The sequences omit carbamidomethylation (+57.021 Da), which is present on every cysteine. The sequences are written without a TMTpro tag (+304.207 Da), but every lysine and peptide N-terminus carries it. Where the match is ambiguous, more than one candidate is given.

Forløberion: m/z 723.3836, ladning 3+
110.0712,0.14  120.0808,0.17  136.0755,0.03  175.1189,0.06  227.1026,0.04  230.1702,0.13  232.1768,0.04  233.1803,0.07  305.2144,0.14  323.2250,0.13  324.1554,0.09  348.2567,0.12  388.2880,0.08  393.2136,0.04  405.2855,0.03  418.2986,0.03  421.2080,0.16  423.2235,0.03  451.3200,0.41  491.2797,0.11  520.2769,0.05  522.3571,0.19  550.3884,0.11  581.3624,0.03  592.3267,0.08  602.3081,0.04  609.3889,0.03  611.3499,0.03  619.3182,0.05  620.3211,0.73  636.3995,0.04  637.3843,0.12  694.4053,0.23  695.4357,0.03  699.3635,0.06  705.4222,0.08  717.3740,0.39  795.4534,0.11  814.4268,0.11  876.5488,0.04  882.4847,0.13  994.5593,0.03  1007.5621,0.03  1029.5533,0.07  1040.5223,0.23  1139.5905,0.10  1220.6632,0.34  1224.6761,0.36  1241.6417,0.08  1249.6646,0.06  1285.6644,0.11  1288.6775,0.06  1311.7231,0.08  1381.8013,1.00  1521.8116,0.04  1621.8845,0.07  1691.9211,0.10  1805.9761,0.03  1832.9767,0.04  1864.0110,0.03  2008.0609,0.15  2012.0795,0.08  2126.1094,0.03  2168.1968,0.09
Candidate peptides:
#1 GEEPPPEVFSTGDAK (0.99)
PTMs: only the fixed ones; Precursor mass error: -0.2 ppm; Matched intensity: 48%; Bond coverage: 12 of 14; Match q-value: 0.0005; Precursor neutral mass: 2167.129 Da; Stretches of unproven order: G1-E2, P6-E7
Peak assignments:
110.0712,0.14[unassigned]  120.0808,0.17[immonium F]  136.0755,0.03[unassigned]  175.1189,0.06[unassigned]  227.1026,0.04[internal EP]  230.1702,0.13[unassigned]  232.1768,0.04[unassigned]  233.1803,0.07[unassigned]  305.2144,0.14[tag ion]  323.2250,0.13[unassigned]  324.1554,0.09[internal EPP]  348.2567,0.12[unassigned]  388.2880,0.08[unassigned]  393.2136,0.04[unassigned]  405.2855,0.03[unassigned]  418.2986,0.03[unassigned]  421.2080,0.16[internal EPPP]  423.2235,0.03[internal PPEV]  451.3200,0.41[y1]  491.2797,0.11[b2]  520.2769,0.05[internal PPPEV]  522.3571,0.19[y2]  550.3884,0.11[unassigned]  581.3624,0.03[unassigned]  592.3267,0.08[a3]  602.3081,0.04[b3-18]  609.3889,0.03[unassigned]  611.3499,0.03[unassigned]  619.3182,0.05[unassigned]  620.3211,0.73[b3]  636.3995,0.04[unassigned]  637.3843,0.12[y3]  694.4053,0.23[y4]  695.4357,0.03[unassigned]  699.3635,0.06[b4-18]  705.4222,0.08[unassigned]  717.3740,0.39[b4]  795.4534,0.11[y5]  814.4268,0.11[b5]  876.5488,0.04[unassigned]  882.4847,0.13[y6]  994.5593,0.03[unassigned]  1007.5621,0.03[unassigned]  1029.5533,0.07[y7]  1040.5223,0.23[b7]  1139.5905,0.10[b8]  1220.6632,0.34[unassigned]  1224.6761,0.36[unassigned]  1241.6417,0.08[unassigned]  1249.6646,0.06[unassigned]  1285.6644,0.11[unassigned]  1288.6775,0.06[unassigned]  1311.7231,0.08[unassigned]  1381.8013,1.00[unassigned]  1521.8116,0.04[unassigned]  1621.8845,0.07[unassigned]  1691.9211,0.10[unassigned]  1805.9761,0.03[unassigned]  1832.9767,0.04[unassigned]  1864.0110,0.03[unassigned]  2008.0609,0.15[unassigned]  2012.0795,0.08[unassigned]  2126.1094,0.03[unassigned]  2168.1968,0.09[unassigned]

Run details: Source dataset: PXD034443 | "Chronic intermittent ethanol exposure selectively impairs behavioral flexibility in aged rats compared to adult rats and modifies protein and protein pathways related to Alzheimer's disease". The sample is from Rattus norvegicus. Conditions of this sample: material: hippocampus; time: aged (70 weeks old at start); tmt mix: ethanol gavage and water gavage rats; fraction: 13. Peptides were produced with trypsin as the protease. Measurements were performed with Q Exactive HF as the instrument.